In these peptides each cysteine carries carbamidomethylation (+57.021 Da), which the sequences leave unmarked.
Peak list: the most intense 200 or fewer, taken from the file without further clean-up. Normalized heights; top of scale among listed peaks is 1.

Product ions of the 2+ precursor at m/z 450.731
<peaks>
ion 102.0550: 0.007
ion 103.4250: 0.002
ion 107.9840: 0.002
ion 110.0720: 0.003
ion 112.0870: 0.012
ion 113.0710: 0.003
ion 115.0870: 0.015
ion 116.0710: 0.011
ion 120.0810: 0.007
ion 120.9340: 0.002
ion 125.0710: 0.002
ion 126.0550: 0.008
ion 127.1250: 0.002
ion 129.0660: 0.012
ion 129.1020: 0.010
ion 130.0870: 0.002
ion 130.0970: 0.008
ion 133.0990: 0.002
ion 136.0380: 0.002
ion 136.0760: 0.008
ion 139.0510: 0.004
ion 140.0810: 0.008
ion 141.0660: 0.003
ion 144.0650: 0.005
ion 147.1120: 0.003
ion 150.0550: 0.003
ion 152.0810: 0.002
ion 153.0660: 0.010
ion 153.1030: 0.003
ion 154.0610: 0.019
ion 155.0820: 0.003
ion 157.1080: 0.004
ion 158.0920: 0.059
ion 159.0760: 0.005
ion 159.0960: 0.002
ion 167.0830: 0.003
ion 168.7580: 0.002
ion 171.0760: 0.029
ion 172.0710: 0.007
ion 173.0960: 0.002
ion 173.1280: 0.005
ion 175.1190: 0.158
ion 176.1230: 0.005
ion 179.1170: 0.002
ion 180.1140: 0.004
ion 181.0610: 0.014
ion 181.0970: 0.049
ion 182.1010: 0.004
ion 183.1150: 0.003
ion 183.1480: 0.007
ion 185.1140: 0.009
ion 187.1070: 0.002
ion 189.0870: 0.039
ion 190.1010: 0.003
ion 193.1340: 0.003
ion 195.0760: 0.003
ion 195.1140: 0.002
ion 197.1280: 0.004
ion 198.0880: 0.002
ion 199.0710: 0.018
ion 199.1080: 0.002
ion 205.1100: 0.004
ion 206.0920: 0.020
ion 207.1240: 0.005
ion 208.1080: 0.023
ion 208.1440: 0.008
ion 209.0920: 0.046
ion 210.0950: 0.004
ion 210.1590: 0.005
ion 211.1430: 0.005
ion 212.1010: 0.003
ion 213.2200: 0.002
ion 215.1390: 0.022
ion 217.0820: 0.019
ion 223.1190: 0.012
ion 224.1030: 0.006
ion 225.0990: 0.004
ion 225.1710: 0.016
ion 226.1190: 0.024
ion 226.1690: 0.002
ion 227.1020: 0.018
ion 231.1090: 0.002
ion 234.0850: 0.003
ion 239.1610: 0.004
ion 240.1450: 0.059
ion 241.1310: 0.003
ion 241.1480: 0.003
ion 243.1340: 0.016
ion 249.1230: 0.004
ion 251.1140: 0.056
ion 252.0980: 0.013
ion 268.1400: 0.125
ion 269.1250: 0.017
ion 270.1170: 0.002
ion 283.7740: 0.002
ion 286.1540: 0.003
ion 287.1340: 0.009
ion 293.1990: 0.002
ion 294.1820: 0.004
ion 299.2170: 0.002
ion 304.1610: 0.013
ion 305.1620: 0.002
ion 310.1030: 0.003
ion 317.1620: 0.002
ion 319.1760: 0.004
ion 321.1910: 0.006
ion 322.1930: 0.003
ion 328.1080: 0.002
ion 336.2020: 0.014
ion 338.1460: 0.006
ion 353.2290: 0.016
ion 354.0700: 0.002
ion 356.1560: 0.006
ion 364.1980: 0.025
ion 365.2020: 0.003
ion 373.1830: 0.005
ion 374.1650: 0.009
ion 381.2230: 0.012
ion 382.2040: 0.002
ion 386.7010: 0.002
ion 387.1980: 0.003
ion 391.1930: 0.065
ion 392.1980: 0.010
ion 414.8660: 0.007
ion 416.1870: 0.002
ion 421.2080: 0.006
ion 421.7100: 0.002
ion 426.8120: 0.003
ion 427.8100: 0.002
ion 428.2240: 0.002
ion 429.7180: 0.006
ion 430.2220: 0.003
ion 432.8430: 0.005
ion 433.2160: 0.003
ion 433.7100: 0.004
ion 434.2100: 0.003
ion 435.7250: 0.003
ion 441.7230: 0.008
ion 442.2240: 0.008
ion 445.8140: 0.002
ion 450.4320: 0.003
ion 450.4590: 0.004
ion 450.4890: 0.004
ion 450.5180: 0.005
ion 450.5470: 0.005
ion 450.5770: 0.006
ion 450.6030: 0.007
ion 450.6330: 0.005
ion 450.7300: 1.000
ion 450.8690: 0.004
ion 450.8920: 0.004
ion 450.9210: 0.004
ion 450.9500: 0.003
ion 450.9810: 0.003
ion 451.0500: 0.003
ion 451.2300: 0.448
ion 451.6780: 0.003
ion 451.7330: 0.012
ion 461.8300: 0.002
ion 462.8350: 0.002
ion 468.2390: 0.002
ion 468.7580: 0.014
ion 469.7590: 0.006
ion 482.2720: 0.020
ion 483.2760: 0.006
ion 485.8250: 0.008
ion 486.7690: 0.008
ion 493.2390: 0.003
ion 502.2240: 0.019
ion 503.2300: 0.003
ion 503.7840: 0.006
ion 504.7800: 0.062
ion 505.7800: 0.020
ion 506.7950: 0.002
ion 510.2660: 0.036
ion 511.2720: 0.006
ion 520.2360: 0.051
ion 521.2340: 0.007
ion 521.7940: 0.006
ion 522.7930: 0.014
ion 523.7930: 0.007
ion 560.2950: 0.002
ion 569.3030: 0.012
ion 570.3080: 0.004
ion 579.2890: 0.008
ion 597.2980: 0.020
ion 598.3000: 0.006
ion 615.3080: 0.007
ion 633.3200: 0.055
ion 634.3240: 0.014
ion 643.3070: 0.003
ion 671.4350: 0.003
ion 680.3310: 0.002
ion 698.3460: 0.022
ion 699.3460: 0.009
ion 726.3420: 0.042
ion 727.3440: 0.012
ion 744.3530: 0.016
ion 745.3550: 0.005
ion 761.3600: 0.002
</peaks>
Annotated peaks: 175.12 [y1], 304.16 [y2], 391.19 [y3], 520.24 [y4], 633.32 [y5], 317.16 [y5++], 268.14 [b2], 381.22 [b3], 510.27 [b4], 597.30 [b5], 726.34 [b6], 157.11 [y1-H2O], 158.09 [y1-NH3], 286.15 [y2-H2O], 287.13 [y2-NH3], 373.18 [y3-H2O], 374.17 [y3-NH3], 502.22 [y4-H2O], 615.31 [y5-H2O], 386.70 [y6-NH3++], 251.11 [b2-NH3], 364.20 [b3-NH3], 493.24 [b4-NH3], 579.29 [b5-H2O], 240.15 [a2], 353.23 [a3], 482.27 [a4], 569.30 [a5], 698.35 [a6], 441.72 [prec-H2O++], 450.73 [prec++], 189.09 [int. ES-CO], 199.07 [int. ES-H2O], 215.14 [int. LE-CO], 217.08 [int. ES], 243.13 [int. LE], 102.06 [immonium E], 112.09 [immonium R-NH3], 159.10 [y1-NH3 M+1], 176.12 [y1 M+1], 241.15 [a2 M+1], 305.16 [y2 M+1], 365.20 [b3-NH3 M+1], 392.20 [y3 M+1], 442.22 [prec-H2O++ M+1], 483.28 [a4 M+1], 503.23 [y4-H2O M+1], 511.27 [b4 M+1], 570.31 [a5 M+1], 598.30 [b5 M+1], 634.32 [y5 M+1], 699.35 [a6 M+1], 727.34 [b6 M+1]
First choice: [Gln->pyro-Glu]-QRLESER
Estimated confidence: 0.99
Competing matches: none
Modifications: cyclisation to pyroglutamate on the N-terminus
Calculated monoisotopic mass: 899.4461 Da
Explained intensity: 60%
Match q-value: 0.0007
Measured neutral mass: 899.447 Da
Residues the ladder does not order: Q1-R2

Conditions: Sample origin: Mytilus galloprovincialis. Experimental condition: material: digestive gland. Peptides were generated by digestion with trypsin. Recorded on LTQ Orbitrap Velos.